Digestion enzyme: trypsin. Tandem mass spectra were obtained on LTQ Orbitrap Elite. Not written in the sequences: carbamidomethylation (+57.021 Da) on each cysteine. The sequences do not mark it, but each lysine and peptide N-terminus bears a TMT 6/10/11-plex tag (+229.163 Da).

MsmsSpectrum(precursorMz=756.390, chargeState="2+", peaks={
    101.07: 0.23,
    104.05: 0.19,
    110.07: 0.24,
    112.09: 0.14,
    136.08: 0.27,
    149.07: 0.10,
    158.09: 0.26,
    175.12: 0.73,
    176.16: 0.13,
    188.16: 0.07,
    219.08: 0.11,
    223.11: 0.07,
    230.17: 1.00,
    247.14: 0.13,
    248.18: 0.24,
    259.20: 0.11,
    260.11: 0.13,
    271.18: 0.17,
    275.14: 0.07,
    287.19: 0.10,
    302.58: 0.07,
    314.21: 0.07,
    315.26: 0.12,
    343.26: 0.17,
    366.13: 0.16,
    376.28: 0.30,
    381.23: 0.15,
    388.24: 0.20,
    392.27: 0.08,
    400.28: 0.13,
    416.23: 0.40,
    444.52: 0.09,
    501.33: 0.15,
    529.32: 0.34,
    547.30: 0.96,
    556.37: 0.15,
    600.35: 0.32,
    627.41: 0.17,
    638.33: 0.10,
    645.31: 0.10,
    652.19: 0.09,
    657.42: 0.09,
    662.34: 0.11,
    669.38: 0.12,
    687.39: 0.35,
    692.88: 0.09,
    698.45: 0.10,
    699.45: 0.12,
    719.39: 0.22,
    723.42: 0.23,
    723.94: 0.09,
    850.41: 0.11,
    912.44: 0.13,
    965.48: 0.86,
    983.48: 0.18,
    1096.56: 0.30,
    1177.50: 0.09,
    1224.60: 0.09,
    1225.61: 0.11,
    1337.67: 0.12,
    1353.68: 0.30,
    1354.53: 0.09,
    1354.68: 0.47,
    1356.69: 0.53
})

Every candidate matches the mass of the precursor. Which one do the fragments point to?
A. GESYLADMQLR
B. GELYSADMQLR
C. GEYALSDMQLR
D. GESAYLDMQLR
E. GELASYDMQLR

Answer: E

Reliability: 99%
Matched peaks: 175.12 y1 +R, 547.30 y4 +MQL, 662.34 y5 +D, 912.44 y7 +SY, 983.48 y8 +A, 1096.56 y9 +L, 1225.61 y10 +E, 287.19 b1 +G, 416.23 b2 +E, 529.32 b3 +L, 600.35 b4 +A, 687.39 b5 +S, 965.48 b7 +YD, 1224.60 b9 +MQ, 1337.67 b10 +L, 158.09 y1-NH3, 271.18 y2-NH3, 645.31 y5-NH3, 669.38 b5-H2O, 259.20 a1, 388.24 a2, 501.33 a3, 260.11 MQ internal, 366.13 SYD internal, 101.07 imm(Q), 104.05 imm(M), 112.09 imm(R-NH3), 136.08 imm(Y), 230.17 intact tag